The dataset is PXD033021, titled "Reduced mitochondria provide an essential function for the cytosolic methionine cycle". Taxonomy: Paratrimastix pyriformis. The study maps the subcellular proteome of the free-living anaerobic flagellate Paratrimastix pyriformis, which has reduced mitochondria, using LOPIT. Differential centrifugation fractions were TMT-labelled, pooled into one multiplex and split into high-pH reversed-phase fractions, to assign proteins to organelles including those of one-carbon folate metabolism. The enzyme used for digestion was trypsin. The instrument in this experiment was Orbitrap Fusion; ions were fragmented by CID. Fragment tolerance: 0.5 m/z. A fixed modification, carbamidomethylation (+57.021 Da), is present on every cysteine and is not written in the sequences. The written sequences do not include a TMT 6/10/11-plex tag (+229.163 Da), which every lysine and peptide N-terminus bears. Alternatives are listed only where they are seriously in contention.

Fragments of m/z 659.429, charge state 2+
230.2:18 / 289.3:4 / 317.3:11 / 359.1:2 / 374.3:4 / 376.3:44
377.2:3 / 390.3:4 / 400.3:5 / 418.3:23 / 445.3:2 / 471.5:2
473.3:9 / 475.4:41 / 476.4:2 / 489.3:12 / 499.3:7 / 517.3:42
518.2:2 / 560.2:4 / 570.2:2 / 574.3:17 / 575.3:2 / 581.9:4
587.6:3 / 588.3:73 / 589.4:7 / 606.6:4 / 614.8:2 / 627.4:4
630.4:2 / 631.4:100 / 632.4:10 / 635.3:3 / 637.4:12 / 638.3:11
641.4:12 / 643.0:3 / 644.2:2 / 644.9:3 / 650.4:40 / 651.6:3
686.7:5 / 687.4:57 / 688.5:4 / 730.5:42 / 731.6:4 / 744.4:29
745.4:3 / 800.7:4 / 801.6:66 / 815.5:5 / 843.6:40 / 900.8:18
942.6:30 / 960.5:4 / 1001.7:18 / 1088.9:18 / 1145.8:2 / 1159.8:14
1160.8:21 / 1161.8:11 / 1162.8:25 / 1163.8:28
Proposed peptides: {"STVAVGVVK": "confident, 99%"}
Modified residues: only the fixed ones
Formula: C54[13C]8H110N12[15N]2O16
Calculated mass: 1316.8433 Da
Explained intensity: 76%
Backbone bonds with an ion: 8 of 8
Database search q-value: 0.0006
Source protein: Elongation factor 1-alpha (PAPYR_8223, A0ABQ8UB07)
Location: 427-435
Organism: Paratrimastix pyriformis
Marked peaks:
y4	631.4
b4	588.3
y6	801.6
b5	687.4
y1	376.3
b3	517.3
y5	730.5
y2	475.4
precursor-18^2	650.4
b7	843.6
b8	942.6
b6	744.4
b2	418.3
y8	1001.7
y7	900.8
y3	574.3
a3	489.3
b1	317.3
y4 M+1	632.4
b3-18	499.3
b4 M+1	589.4
b2-18	400.3
a7	815.5
a2	390.3
a1	289.3
b5 M+1	688.5
y5 M+1	731.6
b6 M+1	745.4
y1 M+1	377.2
b3 M+1	518.2
y1-17	359.1
b4-18	570.2
y3 M+1	575.3
y2 M+1	476.4